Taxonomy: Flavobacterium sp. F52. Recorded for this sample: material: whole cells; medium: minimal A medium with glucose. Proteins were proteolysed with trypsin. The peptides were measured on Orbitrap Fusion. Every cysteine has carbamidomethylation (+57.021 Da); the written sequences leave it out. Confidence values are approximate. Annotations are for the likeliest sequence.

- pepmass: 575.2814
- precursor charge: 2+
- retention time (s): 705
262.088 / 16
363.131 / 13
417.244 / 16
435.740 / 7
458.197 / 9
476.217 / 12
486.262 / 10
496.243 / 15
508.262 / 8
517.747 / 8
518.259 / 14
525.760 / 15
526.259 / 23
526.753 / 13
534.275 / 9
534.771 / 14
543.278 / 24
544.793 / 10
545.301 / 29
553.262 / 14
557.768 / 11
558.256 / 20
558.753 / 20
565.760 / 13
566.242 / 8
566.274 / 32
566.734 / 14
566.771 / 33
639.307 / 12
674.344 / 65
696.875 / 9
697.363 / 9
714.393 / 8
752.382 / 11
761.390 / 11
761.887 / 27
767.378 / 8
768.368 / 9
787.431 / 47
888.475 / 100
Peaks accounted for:
* 417.244 = y4
* 545.301 = y5 +Q
* 674.344 = y6 +E
* 787.431 = y7 +I
* 888.475 = y8 +T
* 518.259 = y9 2+ +M[+15.9949]
* 262.088 = b2 +NM[+15.9949]
* 363.131 = b3 +T
* 476.217 = b4 +I
* 435.740 = y8-H2O 2+
* 486.262 = y9-CH4SO 2+
* 543.278 = p-CH4SO 2+
* 566.274 = p-H2O 2+
* 566.771 = p-NH3 2+
Candidate: NM[+15.9949]TIEQQAAK
Estimated probability: 0.99
Modified residues: oxidation on M2; Molecular formula: C46H80N14O18S; Theoretical neutral mass: 1148.5496 Da; Precursor error: -1.2 ppm; Share of listed intensity explained: 56%; Measured neutral mass: 1148.548 Da; Order not shown by the fragments: Q7-K10